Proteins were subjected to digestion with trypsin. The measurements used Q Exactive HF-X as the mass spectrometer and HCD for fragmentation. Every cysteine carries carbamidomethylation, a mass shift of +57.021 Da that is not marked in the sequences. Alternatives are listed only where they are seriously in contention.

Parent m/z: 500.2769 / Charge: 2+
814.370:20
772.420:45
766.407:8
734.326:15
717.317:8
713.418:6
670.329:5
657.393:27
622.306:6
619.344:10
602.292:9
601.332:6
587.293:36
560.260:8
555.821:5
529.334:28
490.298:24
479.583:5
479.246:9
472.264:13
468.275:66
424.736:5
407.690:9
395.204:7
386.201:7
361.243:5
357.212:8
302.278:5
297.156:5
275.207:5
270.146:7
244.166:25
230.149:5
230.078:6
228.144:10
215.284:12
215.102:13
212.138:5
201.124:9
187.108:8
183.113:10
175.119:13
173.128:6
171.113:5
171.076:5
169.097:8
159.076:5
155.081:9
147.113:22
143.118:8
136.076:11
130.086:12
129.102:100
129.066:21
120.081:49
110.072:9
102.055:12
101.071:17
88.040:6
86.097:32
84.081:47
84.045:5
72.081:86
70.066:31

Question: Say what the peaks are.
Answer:
y(1) +K 147.113
y(3) +TL 361.243
y(5) +PA 529.334
y(7) +GA 657.393
y(8) +D 772.420
b(2) +GA 129.066
y(1)-H2O 129.102
y(1)-NH3 130.086
a(2) 101.071
internal PAT 270.146
internal GAPA 297.156
imm P 70.066
imm V 72.081
imm K-NH3 84.081
imm L/I 86.097
imm D 88.040

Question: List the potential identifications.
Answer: GAVDGAPATLK
P(correct): 99%
Probably mixed in: RAPFDM(+15.99)FEGGTKK (3+), giving b(2) 228.144, y(2) 275.207, b(4) 472.264, y(5) 490.298, b(5) 587.293, y(6) 619.344, b(6) 734.326, y(7) 766.407